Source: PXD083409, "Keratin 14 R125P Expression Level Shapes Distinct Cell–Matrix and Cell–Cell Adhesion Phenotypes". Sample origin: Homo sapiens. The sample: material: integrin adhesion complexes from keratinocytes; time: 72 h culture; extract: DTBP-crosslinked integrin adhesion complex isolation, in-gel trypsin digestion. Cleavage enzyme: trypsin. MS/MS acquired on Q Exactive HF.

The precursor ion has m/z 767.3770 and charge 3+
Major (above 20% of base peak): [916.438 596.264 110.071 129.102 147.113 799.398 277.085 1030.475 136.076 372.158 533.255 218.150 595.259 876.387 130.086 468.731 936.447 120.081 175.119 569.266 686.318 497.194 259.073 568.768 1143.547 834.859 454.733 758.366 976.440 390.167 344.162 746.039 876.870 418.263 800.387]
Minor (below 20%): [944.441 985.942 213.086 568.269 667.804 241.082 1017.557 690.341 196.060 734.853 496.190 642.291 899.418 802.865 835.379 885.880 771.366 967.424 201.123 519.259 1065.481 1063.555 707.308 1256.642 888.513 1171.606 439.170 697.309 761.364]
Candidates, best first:
* EDDRVAIHEAM(ox)EQQTISIAK (99%)
Mods: oxidation on M11 | Chemical formula: C95H158N28O36S | Precursor error: -1.0 ppm | Source protein: DNA replication licensing factor MCM5 (MCM5, P33992) | Organism: Homo sapiens | Residues whose order the peaks leave open: E1-A6, T15-I16, S17-I18
Peaks accounted for: 110.07 -> immonium H, 129.10 -> y1-H2O, 130.09 -> y1-NH3, 147.11 -> y1, 201.12 -> y2-NH3, 218.15 -> y2, 418.26 -> y4, 468.73 -> b8++, 533.26 -> b9++, 568.77 -> b10++, 569.27 -> b10++ isotope, 642.29 -> b11++, 686.32 -> b6, 761.36 -> parent-H2O+++, 799.40 -> b7, 834.86 -> b14++, 876.39 -> b15-H2O++, 876.87 -> b15-NH3++, 888.51 -> y8, 936.45 -> b8, 976.44 -> b17-H2O++, 1017.56 -> y9, 1065.48 -> b9